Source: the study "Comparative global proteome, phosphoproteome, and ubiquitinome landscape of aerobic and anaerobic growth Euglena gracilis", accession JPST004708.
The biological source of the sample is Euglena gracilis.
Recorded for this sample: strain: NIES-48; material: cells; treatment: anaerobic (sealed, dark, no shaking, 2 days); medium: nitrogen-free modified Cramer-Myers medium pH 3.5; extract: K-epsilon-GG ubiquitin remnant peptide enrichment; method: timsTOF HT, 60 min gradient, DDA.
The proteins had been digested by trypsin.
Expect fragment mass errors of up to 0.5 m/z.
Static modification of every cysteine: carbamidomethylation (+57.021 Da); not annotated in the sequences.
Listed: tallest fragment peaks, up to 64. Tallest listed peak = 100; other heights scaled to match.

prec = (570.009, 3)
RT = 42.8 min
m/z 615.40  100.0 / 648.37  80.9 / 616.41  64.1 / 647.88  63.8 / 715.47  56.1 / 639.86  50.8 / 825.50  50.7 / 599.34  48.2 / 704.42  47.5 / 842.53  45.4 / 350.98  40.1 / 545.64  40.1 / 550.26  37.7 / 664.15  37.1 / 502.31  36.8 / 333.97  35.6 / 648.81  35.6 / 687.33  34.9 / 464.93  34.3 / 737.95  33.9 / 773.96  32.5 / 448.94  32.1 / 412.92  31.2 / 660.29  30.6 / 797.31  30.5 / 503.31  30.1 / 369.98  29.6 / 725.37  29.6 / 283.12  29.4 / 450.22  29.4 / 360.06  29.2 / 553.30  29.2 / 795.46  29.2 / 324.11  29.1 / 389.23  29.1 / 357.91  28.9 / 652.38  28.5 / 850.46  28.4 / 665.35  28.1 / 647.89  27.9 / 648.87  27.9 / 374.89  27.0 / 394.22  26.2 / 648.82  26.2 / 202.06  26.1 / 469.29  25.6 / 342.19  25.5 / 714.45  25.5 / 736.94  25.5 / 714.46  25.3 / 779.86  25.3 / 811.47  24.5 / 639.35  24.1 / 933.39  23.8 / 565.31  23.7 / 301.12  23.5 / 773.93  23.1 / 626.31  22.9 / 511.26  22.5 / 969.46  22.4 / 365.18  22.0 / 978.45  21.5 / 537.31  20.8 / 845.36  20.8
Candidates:
- SGGVLPNIQQVLLK(gg)K (0.75)
- SGGVLPNIQQVLLKK(gg) (0.25)
Observed mass: 1707.005 Da
Marked peaks (first sequence): 389.23 [y(2)], 502.31 [y(3)], 615.40 [y(4)], 714.45 [y(5)], 357.91 [y(5)++], 842.53 [y(6)], 599.34 [y(9)++], 648.37 [y(10)++], 704.42 [y(11)++], 811.47 [y(14)++], 202.06 [b(3)], 301.12 [b(4)], 511.26 [b(6)], 369.98 [b(8)++], 660.29 [b(13)++], 283.12 [b(4)-H2O]